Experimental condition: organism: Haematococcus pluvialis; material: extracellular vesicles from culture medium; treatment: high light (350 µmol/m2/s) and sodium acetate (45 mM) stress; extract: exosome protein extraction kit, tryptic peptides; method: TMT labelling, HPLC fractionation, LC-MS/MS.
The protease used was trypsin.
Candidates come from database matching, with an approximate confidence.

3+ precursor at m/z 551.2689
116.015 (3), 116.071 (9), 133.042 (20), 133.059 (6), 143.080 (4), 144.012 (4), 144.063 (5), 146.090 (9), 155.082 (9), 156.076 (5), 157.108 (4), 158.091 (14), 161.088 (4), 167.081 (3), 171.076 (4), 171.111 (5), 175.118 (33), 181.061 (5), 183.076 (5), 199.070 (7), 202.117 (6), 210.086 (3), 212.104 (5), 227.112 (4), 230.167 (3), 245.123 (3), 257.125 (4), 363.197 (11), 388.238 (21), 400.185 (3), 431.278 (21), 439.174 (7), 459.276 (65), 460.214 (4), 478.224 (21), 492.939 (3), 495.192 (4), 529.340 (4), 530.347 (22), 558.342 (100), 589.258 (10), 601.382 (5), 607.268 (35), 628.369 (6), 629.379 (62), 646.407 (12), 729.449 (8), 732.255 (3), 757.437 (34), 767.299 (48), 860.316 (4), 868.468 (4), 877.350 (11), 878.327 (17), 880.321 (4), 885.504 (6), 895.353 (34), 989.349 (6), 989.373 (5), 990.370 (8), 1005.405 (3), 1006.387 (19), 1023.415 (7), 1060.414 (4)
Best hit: [+229.1629]-TGAVAQQC[+57.0215]EDTSR
Est. probability: 0.99
Calculated mass: 1650.7834 Da
Matched intensity: 79%
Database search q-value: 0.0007
From protein: Uncharacterized protein (HaLaN_22763, A0A699ZYT4)
Position in protein: 27-39
Observed mass: 1650.785 Da
Order not shown by the fragments: T1-G2, T11-S12
Interpreted peaks:
133.042,imm C(cam)
157.108,y1-H2O
158.091,y1-NH3
171.111,AV internal
175.118,y1
230.167,cleaved tag
245.123,y2-NH3
257.125,QQ internal
363.197,y3
388.238,b2
431.278,a3
439.174,y7-H2O^2
459.276,b3
460.214,y4-H2O
478.224,y4
530.347,a4
558.342,b4
589.258,y5-H2O
601.382,a5
607.268,y5
629.379,b5
757.437,b6
767.299,y6
868.468,b7-NH3
877.350,y7-H2O
878.327,y7-NH3
885.504,b7
895.353,y7
1005.405,y8-H2O
1006.387,y8-NH3
1023.415,y8